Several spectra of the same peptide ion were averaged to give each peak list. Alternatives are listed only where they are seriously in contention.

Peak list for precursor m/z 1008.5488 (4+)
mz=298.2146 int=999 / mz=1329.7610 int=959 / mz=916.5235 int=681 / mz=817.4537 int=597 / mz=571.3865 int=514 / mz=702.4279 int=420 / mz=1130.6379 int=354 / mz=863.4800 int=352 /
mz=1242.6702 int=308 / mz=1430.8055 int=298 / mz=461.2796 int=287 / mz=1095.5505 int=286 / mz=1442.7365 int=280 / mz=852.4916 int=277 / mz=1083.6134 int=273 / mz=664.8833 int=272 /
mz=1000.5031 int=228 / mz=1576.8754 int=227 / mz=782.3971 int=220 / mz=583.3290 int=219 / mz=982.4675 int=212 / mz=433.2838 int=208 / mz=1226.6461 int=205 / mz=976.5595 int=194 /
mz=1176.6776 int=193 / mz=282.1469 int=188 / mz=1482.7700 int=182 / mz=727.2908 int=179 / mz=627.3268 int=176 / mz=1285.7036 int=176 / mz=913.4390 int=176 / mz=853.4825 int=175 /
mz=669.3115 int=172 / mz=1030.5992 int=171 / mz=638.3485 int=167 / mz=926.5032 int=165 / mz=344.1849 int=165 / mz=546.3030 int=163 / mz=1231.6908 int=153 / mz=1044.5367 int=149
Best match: ALLYPLAEEELMSIILQTGLQQFTPTTLVDMPTLLK [probable, 90%]
PTMs: none; Elemental formula: C185H304N40O55S2; Explained intensity: 52%; Backbone bonds with an ion: 10 of 35; From protein: HTH-type transcriptional repressor AllR (allR, P0ACN4); Taxon: Escherichia coli; Stretches of unproven order: A1-L3, P5-L11, S13-Q22, F23-T24, P25-L28, P32-K36
Annotation: 298.2146: b3 | 433.2838: a4 | 461.2796: b4 | 571.3865: y5 | 664.8833: y12²⁺ | 669.3115: int(PLAEEE) | 702.4279: y6 | 817.4537: y7 | 853.4825: b8-H2O | 916.5235: y8 | 1242.6702: b11 | 1329.7610: y24²⁺ | 1442.7365: b13-H2O | 1576.8754: y14

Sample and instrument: The origin of the sample is Escherichia coli. Dissociation method: HCD.